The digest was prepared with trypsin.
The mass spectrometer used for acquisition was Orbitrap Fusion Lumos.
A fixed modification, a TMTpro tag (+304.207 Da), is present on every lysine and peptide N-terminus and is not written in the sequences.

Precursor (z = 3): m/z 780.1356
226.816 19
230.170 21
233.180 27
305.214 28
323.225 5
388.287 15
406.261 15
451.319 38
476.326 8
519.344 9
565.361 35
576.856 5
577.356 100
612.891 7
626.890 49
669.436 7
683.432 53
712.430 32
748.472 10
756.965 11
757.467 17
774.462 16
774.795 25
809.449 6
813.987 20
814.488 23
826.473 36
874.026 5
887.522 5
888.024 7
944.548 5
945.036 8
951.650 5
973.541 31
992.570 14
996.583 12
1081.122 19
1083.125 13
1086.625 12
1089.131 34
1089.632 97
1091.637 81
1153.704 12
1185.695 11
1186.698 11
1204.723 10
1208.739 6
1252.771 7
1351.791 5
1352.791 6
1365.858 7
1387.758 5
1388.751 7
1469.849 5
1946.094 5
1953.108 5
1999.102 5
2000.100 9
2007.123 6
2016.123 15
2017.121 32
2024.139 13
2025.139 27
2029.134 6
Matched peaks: intact tag at 305.21, b1 at 406.26, y1 at 451.32, b3++ at 476.33, b2 at 519.34, y2 at 565.36, b5++ at 577.36, b6++ at 626.89, b7++ at 683.43, y3 at 712.43, b8++ at 756.97, b8++ iso1 at 757.47, precursor-NH3+++ at 774.46, precursor-NH3+++ iso1 at 774.80, y4-NH3 at 809.45, b9++ at 813.99, b9++ iso1 at 814.49, y4 at 826.47, b10++ at 887.52, b10++ iso1 at 888.02, b11++ at 944.55, b3 at 951.65, y5 at 973.54, y6 at 1086.63, b5 at 1153.70, y7 at 1185.70, y7 iso1 at 1186.70, b6 at 1252.77, b7 at 1365.86, y9 at 1387.76, y9 iso1 at 1388.75
Candidate sequences:
1) TLKSDVLFNFNK	99%
PTMs: only the fixed ones
Chemical formula: C90[13C]21H179N19[15N]6O28
Precursor mass error: -1.2 ppm
Backbone bonds with an ion: 10 of 11
Precursor neutral mass: 2337.385 Da
Peptide ends: one end was not made by the enzyme
Order taken from the database: S4-D5